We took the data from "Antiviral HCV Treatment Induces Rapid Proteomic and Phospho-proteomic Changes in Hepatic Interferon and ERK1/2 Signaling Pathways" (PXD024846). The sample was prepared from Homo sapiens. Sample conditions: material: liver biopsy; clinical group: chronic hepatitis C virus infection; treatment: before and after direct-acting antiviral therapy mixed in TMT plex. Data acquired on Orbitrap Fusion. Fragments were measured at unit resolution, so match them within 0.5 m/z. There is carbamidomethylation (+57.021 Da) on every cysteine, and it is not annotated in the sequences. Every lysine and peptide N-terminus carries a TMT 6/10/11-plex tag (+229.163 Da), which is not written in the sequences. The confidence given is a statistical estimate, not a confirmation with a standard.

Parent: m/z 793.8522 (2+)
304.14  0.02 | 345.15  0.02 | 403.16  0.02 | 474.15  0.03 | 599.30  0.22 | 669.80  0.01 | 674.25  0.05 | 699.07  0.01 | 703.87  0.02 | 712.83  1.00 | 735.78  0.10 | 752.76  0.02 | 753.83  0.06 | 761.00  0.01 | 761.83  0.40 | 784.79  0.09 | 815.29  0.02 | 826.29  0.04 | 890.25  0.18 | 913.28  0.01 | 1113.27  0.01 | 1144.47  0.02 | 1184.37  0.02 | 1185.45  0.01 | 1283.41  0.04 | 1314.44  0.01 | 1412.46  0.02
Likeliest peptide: DEAEM[+15.9949]S[+79.9663]PVVER (prob. 0.99)
Formula: C59[13C]4H105N15[15N]O27PS
Calculated mass: 1585.6898 Da
Precursor mass error: +0.0 ppm
Intensity explained: 31%
From protein: Paralemmin-3 (PALM3, A6NDB9)
Residues the ladder does not order: A3-E4, M5-S6, P7-V8
Ion assignments:
304.14,y2
345.15,b1
403.16,y3
474.15,b2
599.30,y5
674.25,b4
784.79,prec-H2O++
815.29,y7-H3PO4
890.25,b6-H3PO4
1144.47,y10-H3PO4
1184.37,b8
1185.45,b9-H3PO4
1283.41,b9
1314.44,b10-H3PO4
1412.46,b10